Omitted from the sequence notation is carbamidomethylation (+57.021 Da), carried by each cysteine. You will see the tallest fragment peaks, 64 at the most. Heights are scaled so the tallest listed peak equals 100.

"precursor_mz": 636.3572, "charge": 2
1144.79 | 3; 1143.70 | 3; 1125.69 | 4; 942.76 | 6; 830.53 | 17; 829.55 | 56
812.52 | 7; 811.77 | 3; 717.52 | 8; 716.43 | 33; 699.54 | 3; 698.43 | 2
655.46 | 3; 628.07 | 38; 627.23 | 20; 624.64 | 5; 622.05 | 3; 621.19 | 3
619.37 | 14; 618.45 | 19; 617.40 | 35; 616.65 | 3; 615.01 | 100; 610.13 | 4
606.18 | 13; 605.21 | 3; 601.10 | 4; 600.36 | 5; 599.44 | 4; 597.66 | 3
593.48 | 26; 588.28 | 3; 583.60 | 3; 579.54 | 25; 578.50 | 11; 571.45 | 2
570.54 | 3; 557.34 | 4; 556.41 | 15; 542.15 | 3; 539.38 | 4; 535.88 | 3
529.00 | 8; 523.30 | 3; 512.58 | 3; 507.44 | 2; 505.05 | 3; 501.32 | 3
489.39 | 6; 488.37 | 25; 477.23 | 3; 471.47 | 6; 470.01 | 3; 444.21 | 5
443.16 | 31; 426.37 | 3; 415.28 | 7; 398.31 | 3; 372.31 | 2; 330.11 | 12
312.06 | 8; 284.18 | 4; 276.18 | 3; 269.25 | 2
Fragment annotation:
* 488.37 = y4
* 617.40 = y5 +E
* 716.43 = y6 +V
* 829.55 = y7 +L
* 942.76 = y8 +I
* 579.54 = y10++ +TN
* 330.11 = b3 +[Carbamyl]-ATN
* 443.16 = b4 +I
* 556.41 = b5 +L
* 655.46 = b6 +V
* 1125.69 = b10
* 599.44 = y5-H2O
* 600.36 = y5-NH3
* 698.43 = y6-H2O
* 812.52 = y7-NH3
* 426.37 = b4-NH3
* 539.38 = b5-NH3
* 627.23 = prec-H2O++
* 444.21 = b4 isotope
* 489.39 = y4 isotope
* 557.34 = b5 isotope
* 717.52 = y6 isotope
* 830.53 = y7 isotope
Candidate: [Carbamyl]-ATNILVEGQRK
Probability: 0.85
Other possibilities: -
Molecular formula: C53H94N18O18
Calculated mass: 1270.6993 Da
Share of listed intensity explained: 49%
Bonds covered: 7 of 10
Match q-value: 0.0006
Protein match: Uncharacterized metallophosphoesterase-like protein YydB (yydB, Q45600)
Residues whose order the peaks leave open: T2-N3, G8-R10

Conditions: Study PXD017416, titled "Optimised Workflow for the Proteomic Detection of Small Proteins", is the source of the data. organism=Bacillus subtilis subsp. subtilis str. 168. Sample conditions: strain: 168 trp+; material: cells; extract: Lys-C digest; method: LTQ Orbitrap Elite, CID. Fragmentation type: CID. Fragment m/z values are accurate only to about 0.5.